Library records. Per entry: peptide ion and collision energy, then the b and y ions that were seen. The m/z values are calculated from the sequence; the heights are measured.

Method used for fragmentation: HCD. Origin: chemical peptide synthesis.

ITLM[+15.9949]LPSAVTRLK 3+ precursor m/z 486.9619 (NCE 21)
* 215.139 (250) [b(2)]
* 344.229 (12) [y(6)++]
* 436.272 (75) [y(8)++]
* 475.258 (38) [b(4)]
* 492.814 (100) [y(9)++]
* 517.346 (38) [y(4)]
* 566.331 (262) [y(10)++]
* 588.343 (25) [b(5)]
* 616.414 (25) [y(5)]
* 622.873 (1000) [y(11)++]
* 673.397 (712) [y(12)++]
* 843.464 (12) [b(8)]
* 871.536 (75) [y(8)]

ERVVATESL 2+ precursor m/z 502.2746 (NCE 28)
* 132.102 (470) [y(1)]
* 219.134 (860) [y(2)]
* 286.151 (20) [b(2)]
* 328.690 (30) [b(6)++]
* 436.727 (30) [b(8)++]
* 484.288 (180) [b(4)]
* 555.325 (190) [b(5)]
* 656.373 (370) [b(6)]
* 785.415 (1000) [b(7)]
* 872.447 (400) [b(8)]

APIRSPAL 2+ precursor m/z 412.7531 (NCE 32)
* 132.102 (560) [y(1)]
* 169.097 (240) [b(2)]
* 203.139 (20) [y(2)]
* 263.161 (110) [b(5)++]
* 300.192 (70) [y(3)]
* 311.687 (560) [b(6)++]
* 347.206 (50) [b(7)++]
* 377.235 (720) [y(7)++]
* 387.224 (40) [y(4)]
* 438.282 (80) [b(4)]
* 525.314 (360) [b(5)]
* 543.325 (440) [y(5)]
* 622.367 (610) [b(6)]
* 656.409 (1000) [y(6)]
* 693.404 (480) [b(7)]
* 753.462 (520) [y(7)]